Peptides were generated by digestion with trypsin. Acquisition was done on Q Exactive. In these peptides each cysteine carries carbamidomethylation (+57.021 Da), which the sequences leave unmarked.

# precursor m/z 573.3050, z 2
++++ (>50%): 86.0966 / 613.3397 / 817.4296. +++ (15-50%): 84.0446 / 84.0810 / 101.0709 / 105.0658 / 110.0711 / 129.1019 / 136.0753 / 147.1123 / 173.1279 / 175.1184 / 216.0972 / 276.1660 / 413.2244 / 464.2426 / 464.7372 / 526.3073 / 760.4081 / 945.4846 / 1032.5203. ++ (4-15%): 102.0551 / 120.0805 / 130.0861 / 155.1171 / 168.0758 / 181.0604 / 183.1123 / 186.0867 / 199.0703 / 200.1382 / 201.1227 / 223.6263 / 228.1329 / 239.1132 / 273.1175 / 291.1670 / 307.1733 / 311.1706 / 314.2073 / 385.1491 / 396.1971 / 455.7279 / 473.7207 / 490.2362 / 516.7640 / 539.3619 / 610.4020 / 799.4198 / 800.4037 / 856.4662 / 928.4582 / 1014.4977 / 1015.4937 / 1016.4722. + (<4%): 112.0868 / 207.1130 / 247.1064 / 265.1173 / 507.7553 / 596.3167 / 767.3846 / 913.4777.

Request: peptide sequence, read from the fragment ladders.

The 2+ precursor at m/z 573.3050 corresponds to a neutral mass of 1144.595 Da.

y-ion series, C-terminus onward, starting at 19.018 (water plus a proton):
y1 175.1184: +156.1006 = R
y2 276.1660: +101.0476 = T
y3 413.2244: +137.0584 = H
y4 526.3073: +113.0829 = L/I
y5 613.3397: +87.0324 = S
y6 760.4081: +147.0684 = F
y7 817.4296: +57.0215 = G
y8 945.4846: +128.0550 = Q
y9 1032.5203: +87.0357 = S
What remains between the final y ion and the whole peptide (MH+)? 113.08 = L/I

The matched sequence, LSQGFSIHTR, has a theoretical mass of 1144.599 Da. The steps do not tell L from I, so the letters chosen there are not shown by the ladders.

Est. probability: 99%
Interpreted peaks: 84.0446 -> immonium Q-NH3; 86.0966 -> immonium L/I; 101.0709 -> immonium Q; 110.0711 -> immonium H; 112.0868 -> immonium R-NH3; 120.0805 -> immonium F; 173.1279 -> a2; 175.1184 -> y1; 183.1123 -> b2-H2O; 186.0867 -> int. QG; 201.1227 -> b2; 216.0972 -> int. SQ; 239.1132 -> int. HT; 273.1175 -> int. SQG; 276.1660 -> y2; 307.1733 -> y5++; 311.1706 -> b3-H2O; 396.1971 -> y3-NH3; 413.2244 -> y3; 464.2426 -> y8-H2O++; 464.7372 -> y8-NH3++; 507.7553 -> y9-H2O++; 516.7640 -> y9++; 526.3073 -> y4; 596.3167 -> y5-NH3; 613.3397 -> y5; 760.4081 -> y6; 799.4198 -> y7-H2O; 800.4037 -> y7-NH3; 817.4296 -> y7; 928.4582 -> y8-NH3; 945.4846 -> y8; 1015.4937 -> y9-NH3; 1032.5203 -> y9